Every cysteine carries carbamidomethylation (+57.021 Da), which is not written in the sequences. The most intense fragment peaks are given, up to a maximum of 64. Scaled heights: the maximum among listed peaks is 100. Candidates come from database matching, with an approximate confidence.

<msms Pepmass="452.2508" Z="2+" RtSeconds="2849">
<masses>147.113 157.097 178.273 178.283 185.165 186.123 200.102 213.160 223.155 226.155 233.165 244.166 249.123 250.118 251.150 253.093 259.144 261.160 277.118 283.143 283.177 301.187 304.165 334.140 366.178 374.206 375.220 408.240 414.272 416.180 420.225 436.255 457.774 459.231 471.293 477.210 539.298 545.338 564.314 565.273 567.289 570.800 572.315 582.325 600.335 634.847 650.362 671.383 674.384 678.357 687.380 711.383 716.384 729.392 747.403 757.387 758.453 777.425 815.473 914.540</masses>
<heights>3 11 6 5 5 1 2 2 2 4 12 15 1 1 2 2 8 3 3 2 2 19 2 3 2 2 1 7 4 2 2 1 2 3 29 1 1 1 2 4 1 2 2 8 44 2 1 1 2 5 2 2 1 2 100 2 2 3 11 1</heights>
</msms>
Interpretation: [Carbamyl]-IFEGLGPK
Reliability: strong
PTMs: carbamylation on the N-terminus
Elemental formula: C42H66N10O12
Theoretical neutral mass: 902.4862 Da
Precursor mass error: +1.0 ppm
Measured neutral mass: 902.487 Da
Residues the ladder does not order: none
Fragment assignments: 147.113 = y1; 244.166 = y2; 301.187 = y3; 414.272 = y4; 471.293 = y5; 600.335 = y6; 747.403 = y7; 374.206 = y7++; 157.097 = b1; 304.165 = b2; 757.387 = b7; 226.155 = y2-H2O; 283.177 = y3-H2O; 582.325 = y6-H2O; 729.392 = y7-H2O; 249.123 = internal FE-CO; 277.118 = internal FE; 334.140 = internal FEG

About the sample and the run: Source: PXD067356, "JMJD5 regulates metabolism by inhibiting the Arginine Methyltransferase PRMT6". The study's record names Homo sapiens and Mus musculus. Recorded for this sample: genotype: JMJD5 wild type. Proteolysis was carried out with trypsin. Peptides were fragmented with HCD and the spectra were recorded on Orbitrap Fusion Lumos.